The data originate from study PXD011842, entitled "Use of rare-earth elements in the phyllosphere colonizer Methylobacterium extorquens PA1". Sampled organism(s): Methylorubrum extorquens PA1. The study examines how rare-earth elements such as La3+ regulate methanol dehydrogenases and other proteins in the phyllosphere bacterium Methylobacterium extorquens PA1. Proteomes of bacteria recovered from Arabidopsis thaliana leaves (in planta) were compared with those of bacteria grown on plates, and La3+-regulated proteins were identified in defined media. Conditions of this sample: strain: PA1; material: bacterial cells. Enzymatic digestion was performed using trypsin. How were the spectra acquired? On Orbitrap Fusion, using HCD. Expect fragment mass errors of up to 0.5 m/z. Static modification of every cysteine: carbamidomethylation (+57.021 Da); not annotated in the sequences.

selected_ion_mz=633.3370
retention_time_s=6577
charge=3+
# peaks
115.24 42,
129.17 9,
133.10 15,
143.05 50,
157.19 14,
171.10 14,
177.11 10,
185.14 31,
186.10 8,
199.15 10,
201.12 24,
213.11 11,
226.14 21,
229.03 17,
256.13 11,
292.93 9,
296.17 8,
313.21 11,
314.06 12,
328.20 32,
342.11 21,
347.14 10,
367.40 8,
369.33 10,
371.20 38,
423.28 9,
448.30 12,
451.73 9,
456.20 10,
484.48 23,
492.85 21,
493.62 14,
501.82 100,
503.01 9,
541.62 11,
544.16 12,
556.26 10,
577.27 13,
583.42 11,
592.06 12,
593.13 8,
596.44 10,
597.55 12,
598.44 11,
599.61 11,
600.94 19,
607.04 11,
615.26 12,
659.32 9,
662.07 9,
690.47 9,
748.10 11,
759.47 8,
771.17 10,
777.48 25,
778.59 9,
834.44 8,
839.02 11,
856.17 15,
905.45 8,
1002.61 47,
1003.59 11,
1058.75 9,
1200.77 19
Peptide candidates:
- (+43.01)-VLDIVDPTPQTVDALMK (90%)
PTMs: carbamylation on the N-terminus; Theoretical neutral mass: 1896.9867 Da; Precursor mass error: +1.3 ppm; Backbone bonds with an ion: 10 of 16; Species: Methylorubrum extorquens; Precursor neutral mass: 1896.989 Da
Peak identities: 115.24 is a1 | 143.05 is b1 | 256.13 is b2 | 371.20 is b3 | 484.48 is b4 | 501.82 is y9++ | 577.27 is y5 | 583.42 is b5 | 600.94 is y11++ | 659.32 is y6-NH3 | 759.47 is y7-H2O | 777.48 is y7 | 778.59 is y7 M+1 | 905.45 is y8 | 1002.61 is y9 | 1003.59 is y9 M+1 | 1200.77 is y11